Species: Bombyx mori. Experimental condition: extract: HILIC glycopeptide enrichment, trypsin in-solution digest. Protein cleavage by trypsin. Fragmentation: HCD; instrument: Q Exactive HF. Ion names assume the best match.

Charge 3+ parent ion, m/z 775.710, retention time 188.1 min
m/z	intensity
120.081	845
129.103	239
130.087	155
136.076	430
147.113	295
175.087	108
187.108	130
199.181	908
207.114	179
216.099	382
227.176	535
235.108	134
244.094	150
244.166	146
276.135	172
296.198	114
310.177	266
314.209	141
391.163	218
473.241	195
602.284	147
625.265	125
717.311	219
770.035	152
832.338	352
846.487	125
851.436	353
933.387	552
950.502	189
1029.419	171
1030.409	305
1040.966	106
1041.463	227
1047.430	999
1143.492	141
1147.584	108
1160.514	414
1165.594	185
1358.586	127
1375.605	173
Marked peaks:
147.113 y1 +K
310.177 y2 +Y
473.241 y3 +Y
602.284 y4 +E
717.311 y5 +D
832.338 y6 +D
933.387 y7 +T
1047.430 y8 +N
1160.514 y9 +L
1375.605 y11 +SQ
227.176 b2 +IL
314.209 b3 +S
851.436 b7
950.502 b8 +V
1165.594 b10 +SQ
129.103 y1-H2O
130.087 y1-NH3
1029.419 y8-H2O
1030.409 y8-NH3
1143.492 y9-NH3
1358.586 y11-NH3
1040.966 y17-H2O++
1041.463 y17-NH3++
296.198 b3-H2O
1147.584 b10-H2O
199.181 a2
770.035 p-NH3+++
187.108 internal-VS
207.114 internal-SF-CO
216.099 internal-SQ
235.108 internal-SF
244.094 internal-QD
276.135 internal-FQ
391.163 internal-FQD
120.081 imm F
136.076 imm Y
Assignment: ILSFFQDVSQLNTDDEYYK
Posterior probability: 0.99
Modified residues: none
Formula: C106H153N23O36
Theoretical neutral mass: 2324.0849 Da
Share of listed intensity explained: 95%
Backbone bonds with an ion: 13 of 18
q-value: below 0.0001
Neutral mass: 2324.108 Da
Order taken from the database: F4-D7, S9-Q10